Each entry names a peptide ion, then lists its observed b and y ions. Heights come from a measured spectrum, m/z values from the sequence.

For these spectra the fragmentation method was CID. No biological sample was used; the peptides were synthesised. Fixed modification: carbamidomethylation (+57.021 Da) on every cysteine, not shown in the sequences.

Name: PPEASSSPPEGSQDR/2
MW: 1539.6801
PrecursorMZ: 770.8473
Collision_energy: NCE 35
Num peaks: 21
324.155 80 b3
395.193 70 b4
443.207 40 y8^2
482.225 70 b5
505.237 30 y4
562.258 240 y5
569.257 40 b6
656.289 140 b7
691.301 30 y6
722.321 240 y14^2
753.341 20 b8
788.353 100 y7
885.406 999 y8
972.438 250 y9
979.437 120 b10
1059.470 240 y10
1146.502 200 y11
1217.539 160 y12
1346.582 70 y13
1366.576 120 b14
1443.635 40 y14

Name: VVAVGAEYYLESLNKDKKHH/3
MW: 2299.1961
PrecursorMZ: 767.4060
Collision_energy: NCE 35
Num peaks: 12
270.181 40 b3
369.250 20 b4
674.870 10 y11^2
837.934 40 y13^2
902.455 50 y14^2
937.973 90 y15^2
966.484 639 y16^2
1004.541 20 b18^2
1016.018 240 y17^2
1051.537 999 y18^2
1073.071 10 b19^2
1101.071 30 y19^2

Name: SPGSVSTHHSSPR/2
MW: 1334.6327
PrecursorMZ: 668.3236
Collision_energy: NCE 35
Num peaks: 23
242.114 128 b3
272.172 230 y2
359.204 205 y3
377.180 26 b8^2
411.204 64 y7^2
428.214 154 b5
446.236 384 y4
454.720 51 y8^2
547.771 397 y10^2
576.281 999 y11^2
583.295 692 y5
616.294 77 b7
624.808 397 y12^2
720.354 371 y6
753.353 269 b8
821.401 295 y7
890.411 269 b9
908.433 781 y8
977.444 269 b10
1007.502 166 y9
1064.476 115 b11
1094.534 64 y10
1151.555 115 y11

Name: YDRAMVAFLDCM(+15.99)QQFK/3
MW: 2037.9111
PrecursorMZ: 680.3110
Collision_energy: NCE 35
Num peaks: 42
211.624 20 y3^2
253.622 30 b4^2
275.653 10 y4^2
279.098 10 b2
294.181 230 y2
319.142 20 b5^2
349.171 30 y5^2
368.676 10 b6^2
404.195 70 b7^2
422.240 100 y3
429.186 100 y6^2
435.199 60 b3
477.729 220 b8^2
486.699 140 y7^2
506.236 50 b4
534.271 230 b9^2
543.241 260 y8^2
550.298 200 y4
591.784 210 b10^2
616.776 220 y9^2
637.276 200 b5
652.294 519 y10^2
671.800 709 b11^2
697.334 220 y5
701.828 70 y11^2
736.345 200 b6
745.317 150 b12^2
767.349 130 y12^2
802.867 50 y13^2
807.382 270 b7
809.347 240 b13^2
857.364 260 y6
873.376 819 b14^2
880.918 80 y14^2
938.431 170 y15^2
946.910 999 b15^2
954.450 280 b8
972.391 589 y7
1067.534 170 b9
1085.475 120 y8
1182.561 50 b10
1232.544 50 y9

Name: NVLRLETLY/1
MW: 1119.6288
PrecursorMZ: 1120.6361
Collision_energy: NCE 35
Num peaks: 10
327.203 50 b3
483.304 410 b4
596.388 170 b5
638.340 20 y5
725.430 959 b6
794.441 90 y6
826.478 290 b7
907.525 120 y7
939.562 999 b8
1006.593 80 y8

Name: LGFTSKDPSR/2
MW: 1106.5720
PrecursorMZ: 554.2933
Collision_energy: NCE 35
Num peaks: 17
175.119 40 y1
262.151 10 y2
318.181 20 b3
345.182 10 y6^2
359.204 999 y3
395.706 70 y7^2
419.229 20 b4
469.241 140 y8^2
474.231 110 y4
497.751 150 y9^2
506.261 30 b5
602.326 70 y5
634.356 60 b6
689.358 140 y6
749.383 789 b7
790.405 100 y7
933.468 20 b9

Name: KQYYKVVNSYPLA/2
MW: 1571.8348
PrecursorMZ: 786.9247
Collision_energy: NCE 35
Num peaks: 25
257.161 10 b2
300.192 450 y3
420.224 30 b3
455.263 20 b7^2
463.255 90 y4
550.287 20 y5
555.801 30 b9^2
583.287 70 b4
637.332 60 b10^2
664.330 70 y6
685.859 100 b11^2
711.382 110 b5
722.877 60 y12^2
742.401 300 b12^2
763.398 90 y7
810.451 100 b6
862.467 30 y8
909.519 220 b7
990.562 50 y9
1023.562 120 b8
1110.594 110 b9
1153.625 50 y10
1273.658 999 b10
1316.688 110 y11
1444.747 90 y12

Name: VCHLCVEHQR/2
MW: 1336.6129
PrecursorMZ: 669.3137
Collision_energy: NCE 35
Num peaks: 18
260.106 40 b2
303.178 80 y2
397.165 140 b3
414.693 20 y6^2
440.236 240 y3
510.249 160 b4
518.229 10 b8^2
539.764 999 y8^2
569.279 230 y4
582.258 30 b9^2
619.779 250 y9^2
769.348 110 b6
828.378 529 y6
898.391 170 b7
941.462 350 y7
1035.450 80 b8
1078.521 200 y8
1163.508 50 b9

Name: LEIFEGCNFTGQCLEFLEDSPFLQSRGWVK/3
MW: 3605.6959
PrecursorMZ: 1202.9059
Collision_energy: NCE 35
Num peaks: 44
487.283 23 y8^2
503.286 23 b4
560.817 12 y9^2
609.343 93 y10^2
632.329 35 b5
645.383 23 y5
652.859 163 y11^2
689.350 35 b6
710.373 70 y12^2
732.415 70 y6
774.894 186 y13^2
831.436 151 y14^2
849.381 35 b7
860.474 70 y7
904.970 267 y15^2
963.424 46 b8
969.491 151 y16^2
973.558 58 y8
1026.033 81 y17^2
1106.049 244 y18^2
1110.492 116 b9
1120.626 58 y9
1170.078 105 y19^2
1217.679 46 y10
1249.113 604 y21^2
1268.562 12 b11
1304.711 174 y11
1322.647 302 y22^2
1379.668 407 y23^2
1396.620 35 b12
1419.738 35 y12
1459.684 372 y24^2
1488.194 999 y25^2
1548.781 35 y13
1552.716 407 y26^2
1556.651 23 b13
1559.718 12 b26^2
1626.250 256 y27^2
1661.865 23 y14
1669.735 12 b14
1682.792 70 y28^2
1730.802 12 b29^2
1798.777 23 b15
1808.933 23 y15

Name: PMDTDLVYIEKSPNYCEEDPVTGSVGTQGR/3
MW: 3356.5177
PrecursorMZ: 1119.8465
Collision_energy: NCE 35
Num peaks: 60
344.127 50 b3
445.175 50 b4
461.247 30 y4
518.268 120 y5
529.783 40 y11^2
560.202 120 b5
617.337 70 y6
651.818 10 y13^2
673.286 120 b6
696.839 40 b12^2
704.369 100 y7
716.339 20 y14^2
745.366 40 b13^2
761.390 250 y8
772.355 160 b7
802.387 50 b14^2
862.438 400 y9
877.886 20 y16^2
883.919 10 b15^2
934.908 40 y17^2
935.418 190 b8
961.506 70 y10
963.934 10 b16^2
983.434 230 y18^2
1026.950 240 y19^2
1028.456 200 b17^2
1048.502 140 b9
1058.559 999 y11
1090.997 370 y20^2
1092.977 190 b18^2
1150.490 669 b19^2
1155.519 330 y21^2
1173.586 180 y12
1177.545 100 b10
1199.017 30 b20^2
1212.061 280 y22^2
1248.551 100 b21^2
1293.593 779 y23^2
1299.075 90 b22^2
1302.628 100 y13
1305.640 100 b11
1327.585 70 b23^2
1343.127 120 y24^2
1371.101 30 b24^2
1392.672 140 b12
1399.669 170 y25^2
1420.636 30 b25^2
1431.671 90 y14
1449.146 30 b26^2
1457.182 60 y26^2
1499.670 60 b27^2
1507.706 130 y27^2
1563.700 40 b28^2
1565.219 100 y28^2
1591.702 80 y15
1603.767 40 b14
1630.740 40 y29^2
1754.765 20 y16
1766.831 30 b15
1965.861 30 y18

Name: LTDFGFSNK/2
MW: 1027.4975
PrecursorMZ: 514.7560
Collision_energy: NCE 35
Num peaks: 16
215.139 280 b2
261.156 20 y2
330.166 120 b3
348.188 140 y3
407.690 30 y7^2
458.214 40 y8^2
477.234 100 b4
495.256 90 y4
534.256 50 b5
552.278 370 y5
681.324 110 b6
699.346 290 y6
768.356 20 b7
814.373 999 y7
882.399 20 b8
915.421 200 y8

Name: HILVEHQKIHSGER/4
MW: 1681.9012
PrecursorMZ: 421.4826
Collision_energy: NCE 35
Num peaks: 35
175.119 70 y1
224.611 60 y4^2
251.150 230 b2
293.141 70 y5^2
304.162 20 y2
349.683 30 y6^2
361.183 140 y3
364.234 370 b3
365.206 290 b6^2
366.885 40 b9^3
407.543 180 y10^3
412.572 999 b10^3
413.730 140 y7^2
429.235 40 b7^2
440.565 80 y11^3
441.582 70 b11^3
448.215 340 y4
460.590 150 b12^3
463.303 110 b4
478.260 659 y12^3
493.283 110 b8^2
503.604 150 b13^3
515.955 310 y13^3
546.289 180 y9^2
549.825 50 b9^2
585.274 90 y5
592.345 230 b5
610.810 80 y10^2
618.354 40 b10^2
660.344 100 y11^2
661.870 30 b11^2
698.358 40 y6
716.886 20 y12^2
729.404 30 b6
826.453 10 y7